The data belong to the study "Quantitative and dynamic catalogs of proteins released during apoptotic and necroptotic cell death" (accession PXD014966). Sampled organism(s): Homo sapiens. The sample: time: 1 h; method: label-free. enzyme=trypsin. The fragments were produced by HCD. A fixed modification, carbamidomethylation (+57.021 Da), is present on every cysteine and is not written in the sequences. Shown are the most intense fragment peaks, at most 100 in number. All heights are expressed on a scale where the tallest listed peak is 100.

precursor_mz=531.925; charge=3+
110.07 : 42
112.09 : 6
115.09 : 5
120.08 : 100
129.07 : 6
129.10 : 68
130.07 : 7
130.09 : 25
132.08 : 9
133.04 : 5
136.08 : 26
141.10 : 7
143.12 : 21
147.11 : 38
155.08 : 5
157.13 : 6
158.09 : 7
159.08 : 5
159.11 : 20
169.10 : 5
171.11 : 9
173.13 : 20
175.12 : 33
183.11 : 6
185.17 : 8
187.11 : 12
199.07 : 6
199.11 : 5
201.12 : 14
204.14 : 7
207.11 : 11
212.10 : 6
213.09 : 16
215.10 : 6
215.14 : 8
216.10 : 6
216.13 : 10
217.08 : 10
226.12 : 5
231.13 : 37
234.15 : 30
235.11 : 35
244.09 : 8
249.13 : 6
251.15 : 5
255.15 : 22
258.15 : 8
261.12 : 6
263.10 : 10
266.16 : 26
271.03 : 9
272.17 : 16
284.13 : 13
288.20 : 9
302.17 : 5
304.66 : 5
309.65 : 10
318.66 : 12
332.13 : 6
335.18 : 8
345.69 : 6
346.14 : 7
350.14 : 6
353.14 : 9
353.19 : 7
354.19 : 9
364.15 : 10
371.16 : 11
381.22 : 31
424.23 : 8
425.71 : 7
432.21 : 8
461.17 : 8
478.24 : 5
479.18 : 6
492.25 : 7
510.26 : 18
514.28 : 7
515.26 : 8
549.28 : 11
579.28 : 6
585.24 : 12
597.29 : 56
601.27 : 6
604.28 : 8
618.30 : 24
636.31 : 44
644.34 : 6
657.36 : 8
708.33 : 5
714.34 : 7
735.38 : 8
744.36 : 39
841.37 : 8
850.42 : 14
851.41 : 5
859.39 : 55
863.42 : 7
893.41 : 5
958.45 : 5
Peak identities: 110.07: H immonium, 120.08: F immonium, 129.10: y1-18, 130.09: y1-17, 147.11: y1, 159.08: internal AS, 159.11: internal SV-28, 169.10: internal SV-18, 187.11: internal SV, 207.11: internal FS-28, 213.09: internal PD, 215.10: internal VN[Deamidated], 216.13: y2-18, 234.15: y2, 235.11: internal FS, 249.13: b2-17, 258.15: internal ASV, 263.10: internal N[Deamidated]F, 266.16: b2, 284.13: internal PDA, 309.65: b6-18(2+), 318.66: b6(2+), 332.13: internal N[Deamidated]FS-18, 346.14: internal FSE-18, 350.14: internal N[Deamidated]FS, 364.15: internal FSE, 371.16: internal PDAS, 381.22: y3, 425.71: b8(2+), 478.24: b4, 479.18: internal N[Deamidated]FSE, 492.25: y4-18, 510.26: y4, 549.28: b5, 579.28: y5-18, 597.29: y5, 618.30: b6-18, 636.31: b6, 735.38: b7, 744.36: y6, 841.37: y7-18, 850.42: b8, 859.39: y7, 958.45: y8
Likeliest peptide: KHPDASVN[Deamidated]FSEFSK (near certain, 99%)
Elemental formula: C71H104N18O24
Calculated monoisotopic mass: 1592.7471 Da
Intensity explained: 63%
Bonds covered: 11 of 13